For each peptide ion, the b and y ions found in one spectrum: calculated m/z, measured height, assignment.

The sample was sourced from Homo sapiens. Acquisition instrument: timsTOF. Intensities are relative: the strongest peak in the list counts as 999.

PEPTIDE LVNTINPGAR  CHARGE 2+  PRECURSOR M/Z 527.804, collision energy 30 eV
213.160 (337) b2
303.178 (275) y3
327.203 (319) b3
400.230 (222) y4
428.250 (484) b4
514.273 (375) y5
627.357 (262) y6
728.405 (200) y7
842.448 (999) y8
941.516 (184) y9

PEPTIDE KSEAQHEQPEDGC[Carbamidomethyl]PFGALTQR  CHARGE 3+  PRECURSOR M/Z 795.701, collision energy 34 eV
404.225 (561) y3
445.248 (780) y8++
517.309 (627) y4
525.263 (394) y9++
544.273 (452) b5
582.768 (809) b10++
640.281 (999) b11++
645.368 (831) y6
724.335 (328) y13++
748.807 (335) b13++
792.436 (635) y7
797.334 (467) b14++
810.374 (569) b7
889.489 (379) y8
921.415 (598) y16++
938.433 (387) b8
985.445 (518) y17++
1041.963 (379) b19++
1049.520 (204) y9
1106.541 (408) y10
1447.663 (532) y13

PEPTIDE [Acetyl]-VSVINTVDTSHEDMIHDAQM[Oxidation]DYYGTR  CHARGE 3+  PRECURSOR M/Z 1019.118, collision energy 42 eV
328.187 (714) b3
330.161 (758) y5++
441.271 (330) b4
496.251 (518) y4
555.314 (785) b5
656.361 (482) b6
659.315 (116) y5
808.845 (839) y13++
866.359 (205) y14++
921.377 (384) y7
971.504 (544) b9
1003.960 (535) b18++
1049.436 (856) y8
1093.449 (589) y18++
1150.963 (999) y19++
1195.595 (196) b11
1200.497 (562) y20++
1251.021 (740) y21++
1308.042 (740) y22++
1362.084 (357) b23++

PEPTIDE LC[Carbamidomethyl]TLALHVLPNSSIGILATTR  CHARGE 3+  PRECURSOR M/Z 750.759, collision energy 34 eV
274.122 (211) b2
276.167 (218) y2
375.170 (169) b3
377.214 (150) y3
405.221 (634) b7++
448.251 (291) y4
454.755 (239) b8++
559.291 (141) b5
561.336 (478) y5
615.346 (282) y12++
616.845 (349) b11++
660.361 (236) b12++
674.420 (248) y6
703.877 (408) b13++
731.441 (999) y7
760.419 (175) b14++
788.929 (279) b15++
789.952 (484) y15++
809.434 (147) b7
844.525 (239) y8
845.471 (208) b16++
908.502 (181) b8
931.557 (110) y9
938.554 (257) y18++
989.078 (282) y19++
1018.589 (74) y10
1021.586 (233) b9
1069.094 (187) y20++
1132.632 (80) y11
1229.685 (80) y12
1319.714 (178) b12

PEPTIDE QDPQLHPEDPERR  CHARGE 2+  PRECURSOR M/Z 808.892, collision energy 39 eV
469.204 (793) b4
557.315 (999) y4
582.288 (923) b5
672.342 (510) y5
719.347 (217) b6
801.385 (999) y6
898.438 (467) y7
945.442 (402) b8
1060.469 (521) b9

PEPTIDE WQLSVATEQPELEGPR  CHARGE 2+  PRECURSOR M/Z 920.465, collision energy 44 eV
272.172 (70) y2
315.145 (713) b2
329.193 (246) y3
428.229 (665) b3
458.236 (156) y4
515.261 (335) b4
571.320 (132) y5
614.330 (211) b5
685.367 (176) b6
700.362 (31) y6
786.414 (220) b7
797.415 (999) y7
915.457 (144) b8
925.474 (544) y8
1043.516 (126) b9
1054.516 (205) y9
1140.568 (30) b10
1155.564 (385) y10
1226.601 (411) y11
1325.670 (96) y12
1412.702 (169) y13
1525.786 (40) y14
1568.759 (11) b14

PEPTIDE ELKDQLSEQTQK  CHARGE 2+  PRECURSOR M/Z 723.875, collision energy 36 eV
376.219 (693) y3
486.256 (590) b4
504.278 (783) y4
614.314 (409) b5
633.320 (726) y5
720.352 (999) y6
727.398 (454) b6
961.495 (102) y8
1076.522 (114) y9
1300.638 (420) b11

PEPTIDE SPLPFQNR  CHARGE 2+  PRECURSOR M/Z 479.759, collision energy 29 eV
289.162 (248) y2
395.229 (102) b4
417.220 (73) y3
542.297 (115) b5
564.289 (167) y4
661.342 (999) y5
670.356 (92) b6
774.426 (73) y6

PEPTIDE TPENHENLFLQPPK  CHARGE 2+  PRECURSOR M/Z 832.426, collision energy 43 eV
341.218 (999) y3
442.193 (819) b4
822.338 (648) b7
935.422 (574) b8
956.556 (96) y8

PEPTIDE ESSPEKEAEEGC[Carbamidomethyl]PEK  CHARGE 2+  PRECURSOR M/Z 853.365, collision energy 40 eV
373.208 (793) y3
590.260 (844) y5
787.347 (577) b7
848.345 (628) y7
919.383 (690) y8
987.427 (999) b9
1048.425 (371) y9
1333.521 (93) b12

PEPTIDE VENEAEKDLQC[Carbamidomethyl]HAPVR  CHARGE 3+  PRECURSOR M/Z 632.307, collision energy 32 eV
229.118 (275) b2
371.240 (516) y3
442.277 (383) y4
490.758 (841) y8++
548.272 (674) y9++
579.336 (350) y5
612.319 (575) y10++
676.841 (999) y11++
712.359 (566) y12++
739.367 (649) y6
776.880 (958) y13++
833.902 (682) y14++
867.425 (699) y7
898.423 (491) y15++
915.405 (175) b8
980.509 (749) y8
1028.490 (75) b9
1223.631 (83) y10